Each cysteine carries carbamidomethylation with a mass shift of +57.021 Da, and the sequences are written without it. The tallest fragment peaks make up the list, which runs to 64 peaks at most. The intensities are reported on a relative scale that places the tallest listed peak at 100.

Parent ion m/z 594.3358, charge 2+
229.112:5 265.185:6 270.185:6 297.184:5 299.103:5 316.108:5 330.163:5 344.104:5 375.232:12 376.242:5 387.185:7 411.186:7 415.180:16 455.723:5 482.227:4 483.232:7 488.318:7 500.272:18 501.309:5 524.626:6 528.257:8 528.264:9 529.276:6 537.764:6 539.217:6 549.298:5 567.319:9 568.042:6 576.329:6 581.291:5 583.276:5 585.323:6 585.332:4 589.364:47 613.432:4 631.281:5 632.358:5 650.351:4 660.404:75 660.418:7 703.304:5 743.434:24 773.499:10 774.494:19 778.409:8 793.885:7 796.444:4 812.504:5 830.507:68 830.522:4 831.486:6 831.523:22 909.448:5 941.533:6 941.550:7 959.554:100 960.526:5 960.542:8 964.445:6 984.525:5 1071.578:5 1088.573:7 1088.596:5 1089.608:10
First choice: VEEGLATLISR (confidence 0.99)
Molecular formula: C51H90N14O18
Theoretical neutral mass: 1186.6558 Da
Error: +1.1 ppm
Intensity explained: 56%
Residues the ladder does not order: I9-R11
Peak annotations: y3 +ISR (375.23); y4 +L (488.32); y5 +T (589.36); y6 +A (660.40); y7 +L (773.50); y8 +G (830.51); y9 +E (959.55); y10 +E (1088.60); b4 (415.18); b5 +L (528.26); y8-H2O (812.50); y9-H2O (941.53); y10-NH3 (1071.58); b6-H2O (581.29); a3 (330.16); a4 (387.19); a5 (500.27); parent-H2O++ (585.33)

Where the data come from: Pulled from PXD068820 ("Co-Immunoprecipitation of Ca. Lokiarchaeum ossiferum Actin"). The biological material was derived from Candidatus Lokiarchaeum ossiferum. The study asks which proteins interact with the archaeal actin homologue (Lokiactin) in the Asgard archaeon Candidatus Lokiarchaeum ossiferum, as part of work on actin-dependent protrusion dynamics and crawling motility. Formaldehyde-crosslinked enrichment cultures were lysed, and Lokiactin complexes were immunoprecipitated with an anti-Lokiactin antibody, with IgG beads as the negative control, in replicate pull-downs. Digestion protease: trypsin. MS used: timsTOF HT.